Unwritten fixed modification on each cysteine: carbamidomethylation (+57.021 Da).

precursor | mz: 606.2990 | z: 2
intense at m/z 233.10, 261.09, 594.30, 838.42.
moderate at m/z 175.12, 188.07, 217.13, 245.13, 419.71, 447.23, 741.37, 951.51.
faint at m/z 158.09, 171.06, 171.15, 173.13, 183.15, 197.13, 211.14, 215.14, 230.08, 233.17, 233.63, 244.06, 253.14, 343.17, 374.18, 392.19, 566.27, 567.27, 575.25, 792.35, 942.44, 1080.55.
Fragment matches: 175.12 y1, 447.23 y4, 594.30 y5, 741.37 y6, 838.42 y7, 419.71 y7++, 951.51 y8, 1080.55 y9, 261.09 b2, 374.18 b3, 158.09 y1-NH3, 343.17 y3-NH3, 233.10 a2, 183.15 LP-CO internal, 211.14 LP internal, 217.13 PF-CO internal, 245.13 PF internal
Putative IDs:
1. MELPFFSNAR (99%)
PTMs: none | Theoretical neutral mass: 1210.5805 Da | Cleavages seen: 7 of 9 | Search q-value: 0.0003 | Protein match: AAA+ ATPase domain-containing protein (THAPSDRAFT_270323, B8C163)

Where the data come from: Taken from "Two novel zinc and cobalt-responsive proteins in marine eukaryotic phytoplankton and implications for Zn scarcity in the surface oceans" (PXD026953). Sample conditions: organism: Thalassiosira pseudonana; strain: CCMP1335; material: whole cells; treatment: cobalt added (no zinc); time: log phase; medium: EDTA-buffered trace metal seawater medium. The protease here was trypsin. Mass spectrometer used: Q Exactive.